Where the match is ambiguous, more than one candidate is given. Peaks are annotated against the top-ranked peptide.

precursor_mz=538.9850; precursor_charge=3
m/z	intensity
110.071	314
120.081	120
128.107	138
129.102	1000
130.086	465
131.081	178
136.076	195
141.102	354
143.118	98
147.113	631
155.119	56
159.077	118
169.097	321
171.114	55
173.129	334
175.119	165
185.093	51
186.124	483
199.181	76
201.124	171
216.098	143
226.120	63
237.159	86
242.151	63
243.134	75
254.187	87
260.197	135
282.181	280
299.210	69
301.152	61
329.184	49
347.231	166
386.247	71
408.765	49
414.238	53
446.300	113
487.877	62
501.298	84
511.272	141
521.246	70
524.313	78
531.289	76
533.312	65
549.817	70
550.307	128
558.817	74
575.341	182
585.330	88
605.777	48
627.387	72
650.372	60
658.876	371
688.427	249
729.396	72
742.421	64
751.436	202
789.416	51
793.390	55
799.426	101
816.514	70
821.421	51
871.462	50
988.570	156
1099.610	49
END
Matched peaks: 147.113 [y1 +K], 260.197 [y2 +L], 347.231 [y3 +S], 446.300 [y4 +V], 575.341 [y5 +E], 688.427 [y6 +L], 816.514 [y7 +K], 408.765 [y7^2+], 988.570 [y9 +GD], 558.817 [y10^2+ +Q], 658.876 [y12^2+ +SL], 751.436 [y13^2+ +K[+57.0215]], 299.210 [b2 +LK[+57.0215]], 386.247 [b3 +S], 627.387 [b5 +LQ], 799.426 [b7 +GD], 585.330 [b10^2+ +KLE], 129.102 [y1-H2O], 130.086 [y1-NH3], 1099.610 [y10-NH3], 549.817 [y10-H2O^2+], 550.307 [y10-NH3^2+], 650.372 [y12-NH3^2+], 742.421 [y13-H2O^2+], 282.181 [b2-NH3], 141.102 [b2-H2O^2+], 533.312 [parent-NH3^3+], 173.129 [internal-SL-CO], 201.124 [internal-SL], 242.151 [internal-LQ], 243.134 [internal-LE], 301.152 [internal-GDK], 329.184 [internal-SLQ], 414.238 [internal-GDKL]
Match: LK[+57.0215]SLQGDKLEVSLK
Confidence in the match: 0.90
Modifications: carbamidomethylation on K2
Calculated monoisotopic mass: 1613.9352 Da
Precursor mass error: -1.3 ppm
Intensity explained: 63%
Backbone bonds with an ion: 12 of 13
Protein match: Transforming growth factor-beta-induced protein ig-h3 (TGFBI, Q15582)
Residues: 589-602
Organism: Homo sapiens

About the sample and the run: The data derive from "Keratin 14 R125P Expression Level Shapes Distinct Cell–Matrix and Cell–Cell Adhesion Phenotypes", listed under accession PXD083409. Organism(s): Homo sapiens. Cells grown 72 h, crosslinked with DTBP, lysed in RIPA, cell bodies washed off, adhesion complexes scraped, acetone-precipitated, in-gel trypsin digested; nanoLC-MS/MS (UltiMate 3000, Q Exactive HF, 60 min gradient), Mascot/Scaffold spectral counting. Recorded for this sample: material: integrin adhesion complexes from keratinocytes; time: 72 h culture; extract: DTBP-crosslinked integrin adhesion complex isolation, in-gel trypsin digestion. The protein sample was treated with trypsin for digestion. Instrument used: Q Exactive HF.